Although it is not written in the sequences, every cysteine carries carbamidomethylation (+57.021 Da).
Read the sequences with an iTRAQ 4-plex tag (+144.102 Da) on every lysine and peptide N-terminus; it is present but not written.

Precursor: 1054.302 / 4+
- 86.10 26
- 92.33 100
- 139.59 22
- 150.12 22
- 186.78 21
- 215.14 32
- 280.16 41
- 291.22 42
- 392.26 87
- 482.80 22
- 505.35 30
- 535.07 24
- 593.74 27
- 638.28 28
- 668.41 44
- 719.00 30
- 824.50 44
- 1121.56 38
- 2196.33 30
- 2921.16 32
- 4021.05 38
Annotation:
291.22,y1+ +K
392.26,y2+ +T
505.35,y3+ +L
668.41,y4+ +Y
824.50,y6+ +GV
1121.56,b18++
638.28,int PPVDND
86.10,immonium L/I
Top candidate: REDYFGITNLVEHPAQLNPPVDNDTPVTLGVYLTK
Reliability: 60%

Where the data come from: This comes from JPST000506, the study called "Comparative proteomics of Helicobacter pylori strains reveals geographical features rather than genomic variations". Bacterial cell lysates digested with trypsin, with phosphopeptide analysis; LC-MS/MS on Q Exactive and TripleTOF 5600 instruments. The sample: organism: Helicobacter pylori. enzyme=trypsin.